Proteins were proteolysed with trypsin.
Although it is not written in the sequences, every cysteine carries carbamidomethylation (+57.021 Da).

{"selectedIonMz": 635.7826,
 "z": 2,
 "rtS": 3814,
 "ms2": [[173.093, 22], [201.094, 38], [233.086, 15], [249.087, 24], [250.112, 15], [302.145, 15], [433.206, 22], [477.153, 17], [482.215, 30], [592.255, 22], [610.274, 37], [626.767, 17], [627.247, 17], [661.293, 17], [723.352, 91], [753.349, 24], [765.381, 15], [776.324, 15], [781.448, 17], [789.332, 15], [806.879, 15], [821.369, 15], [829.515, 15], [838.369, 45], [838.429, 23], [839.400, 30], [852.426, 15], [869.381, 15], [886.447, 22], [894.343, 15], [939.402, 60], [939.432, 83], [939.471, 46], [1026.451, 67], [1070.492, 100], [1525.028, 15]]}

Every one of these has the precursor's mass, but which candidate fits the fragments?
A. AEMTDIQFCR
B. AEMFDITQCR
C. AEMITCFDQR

A, that is, AEMTDIQFCR.

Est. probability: 0.99
Assignments: 482.215 -> y3, 610.274 -> y4, 723.352 -> y5, 939.432 -> y7, 1070.492 -> y8, 661.293 -> b6, 789.332 -> b7, 821.369 -> y6-NH3, 173.093 -> a2, 626.767 -> prec-H2O^2+